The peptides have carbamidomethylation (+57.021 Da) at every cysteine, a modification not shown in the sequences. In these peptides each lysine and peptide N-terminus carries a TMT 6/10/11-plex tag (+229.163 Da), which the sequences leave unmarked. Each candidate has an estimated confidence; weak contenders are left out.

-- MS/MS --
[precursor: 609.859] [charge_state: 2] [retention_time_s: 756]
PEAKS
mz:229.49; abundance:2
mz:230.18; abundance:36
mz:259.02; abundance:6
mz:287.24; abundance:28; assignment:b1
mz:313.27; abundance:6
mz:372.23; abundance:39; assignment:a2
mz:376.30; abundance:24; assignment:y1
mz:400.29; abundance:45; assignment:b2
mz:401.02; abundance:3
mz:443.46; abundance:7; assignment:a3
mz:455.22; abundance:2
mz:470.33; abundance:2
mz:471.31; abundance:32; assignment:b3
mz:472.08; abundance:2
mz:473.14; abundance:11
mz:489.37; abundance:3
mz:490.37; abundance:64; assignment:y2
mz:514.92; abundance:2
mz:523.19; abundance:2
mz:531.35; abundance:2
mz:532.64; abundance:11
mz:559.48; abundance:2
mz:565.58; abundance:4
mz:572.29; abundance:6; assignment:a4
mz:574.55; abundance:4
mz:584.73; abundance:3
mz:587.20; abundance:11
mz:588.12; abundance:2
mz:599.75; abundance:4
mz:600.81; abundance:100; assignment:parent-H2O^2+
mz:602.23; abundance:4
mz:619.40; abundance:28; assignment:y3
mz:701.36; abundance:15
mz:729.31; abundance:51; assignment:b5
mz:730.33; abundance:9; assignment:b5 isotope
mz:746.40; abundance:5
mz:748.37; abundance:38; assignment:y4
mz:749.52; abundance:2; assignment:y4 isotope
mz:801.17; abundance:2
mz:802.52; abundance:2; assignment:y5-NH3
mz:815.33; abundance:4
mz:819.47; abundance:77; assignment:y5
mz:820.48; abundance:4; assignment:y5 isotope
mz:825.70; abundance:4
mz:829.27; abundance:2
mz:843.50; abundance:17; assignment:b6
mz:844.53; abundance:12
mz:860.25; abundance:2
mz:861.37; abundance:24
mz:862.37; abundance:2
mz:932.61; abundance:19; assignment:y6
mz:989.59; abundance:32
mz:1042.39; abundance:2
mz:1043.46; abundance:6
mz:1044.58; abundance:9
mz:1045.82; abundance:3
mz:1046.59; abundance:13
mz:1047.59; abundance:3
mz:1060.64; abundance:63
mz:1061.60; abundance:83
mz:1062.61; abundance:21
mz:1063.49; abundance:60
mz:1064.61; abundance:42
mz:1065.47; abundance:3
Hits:
  GIAEENK 0.98
Modifications: only the fixed ones
Molecular formula: C47[13C]8H93N11[15N]2O17
Backbone bonds with an ion: 6 of 6
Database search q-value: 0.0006
Precursor neutral mass: 1217.703 Da

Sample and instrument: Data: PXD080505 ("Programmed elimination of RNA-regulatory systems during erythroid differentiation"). Species listed for the study: Homo sapiens and Mus musculus. Sorted reticulocytes lysed in urea, reduced/alkylated, chloroform-methanol precipitated, Trypsin/LysC digested, TMT labeled, pooled, basic pH reversed-phase fractionated (12 fractions), nanoLC on Accucore C18, Orbitrap Lumos/Ascend with FAIMS in SPS-MS3 mode. Recorded for this sample: material: sorted blood reticulocytes; method: TMT multiplexed, SPS-MS3 with FAIMS; fraction: BPRP fraction 10. The proteins were cleaved with trypsin. The fragmentation method was CID. Fragment m/z values are accurate only to about 0.5.